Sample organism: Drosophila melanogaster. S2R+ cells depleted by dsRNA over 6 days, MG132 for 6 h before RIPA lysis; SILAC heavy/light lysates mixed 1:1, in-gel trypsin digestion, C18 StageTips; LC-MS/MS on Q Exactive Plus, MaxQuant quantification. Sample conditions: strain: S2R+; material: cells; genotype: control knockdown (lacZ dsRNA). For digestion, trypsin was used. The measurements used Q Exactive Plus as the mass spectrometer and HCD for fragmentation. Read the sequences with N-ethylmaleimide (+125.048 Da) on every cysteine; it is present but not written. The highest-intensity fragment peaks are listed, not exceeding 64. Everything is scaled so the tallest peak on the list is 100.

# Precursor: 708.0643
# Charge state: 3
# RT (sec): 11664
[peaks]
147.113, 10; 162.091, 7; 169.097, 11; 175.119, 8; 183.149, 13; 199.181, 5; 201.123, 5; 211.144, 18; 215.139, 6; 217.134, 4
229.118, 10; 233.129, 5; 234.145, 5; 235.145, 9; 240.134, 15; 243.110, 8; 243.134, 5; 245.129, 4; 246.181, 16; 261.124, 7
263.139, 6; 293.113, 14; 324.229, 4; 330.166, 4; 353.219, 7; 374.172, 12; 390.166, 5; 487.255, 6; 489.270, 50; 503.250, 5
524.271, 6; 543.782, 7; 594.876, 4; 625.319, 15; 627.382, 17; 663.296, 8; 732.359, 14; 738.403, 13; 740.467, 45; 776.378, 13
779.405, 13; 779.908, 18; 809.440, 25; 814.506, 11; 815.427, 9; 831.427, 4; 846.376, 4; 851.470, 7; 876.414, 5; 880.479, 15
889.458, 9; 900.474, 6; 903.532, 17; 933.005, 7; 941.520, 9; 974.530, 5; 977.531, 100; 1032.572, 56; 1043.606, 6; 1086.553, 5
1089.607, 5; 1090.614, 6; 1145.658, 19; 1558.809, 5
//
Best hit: KLVSAGAIYELPAALTYDVK [almost certain, 99%]
Modified residues: none | Formula: C99H160N22O29 | Intensity explained: 64% | Bonds covered: 12 of 19 | Protein: alpha-glucosidase (CD98hc, A0A0B4KGE4) | Species: Drosophila melanogaster | Observed mass: 2121.171 Da | Order taken from the database: K1-A7, Y17-D18
What each peak is: y1 at 147.113, y2 at 246.181, y4 at 524.271, y5 at 625.319, y6 at 738.403, y7 at 809.440, y8 at 880.479, y9 at 977.531, y9++ at 489.270, y10 at 1090.614, b7 at 627.382, b8 at 740.467, b9 at 903.532, b10 at 1032.572, b11 at 1145.658, b3-NH3 at 324.229, internal PA at 169.097, internal LP-CO at 183.149, internal LP at 211.144, internal LT at 215.139, internal PAA at 240.134, internal EL at 243.134, internal YE at 293.113, internal LPAA at 353.219, internal YELP at 503.250